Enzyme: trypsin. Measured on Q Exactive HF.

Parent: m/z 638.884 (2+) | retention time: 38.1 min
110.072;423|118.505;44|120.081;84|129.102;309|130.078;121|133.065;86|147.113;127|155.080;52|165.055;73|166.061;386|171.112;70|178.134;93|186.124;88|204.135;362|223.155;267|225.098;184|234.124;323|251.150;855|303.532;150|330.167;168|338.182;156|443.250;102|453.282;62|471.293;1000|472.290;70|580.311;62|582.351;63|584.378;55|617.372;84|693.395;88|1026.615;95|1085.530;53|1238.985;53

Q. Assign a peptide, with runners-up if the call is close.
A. LHSLELLPGIGK (near certain)

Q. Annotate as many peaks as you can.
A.
- immonium H, 110.072
- y1-18, 129.102
- y1, 147.113
- internal PG, 155.080
- internal GI, 171.112
- y2-18, 186.124
- y2, 204.135
- a2, 223.155
- internal HS, 225.098
- b2, 251.150
- internal SLE, 330.167
- b3, 338.182
- internal SLEL, 443.250
- y5, 471.293
- b5, 580.311
- y6, 584.378
- b6, 693.395
- y10, 1026.615

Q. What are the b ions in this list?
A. b2, b3, b5 and b6.

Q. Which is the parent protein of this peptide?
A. DUF655 domain-containing protein (PFDSM3638_09365, A0A5C0XXH2), residues 133 to 144.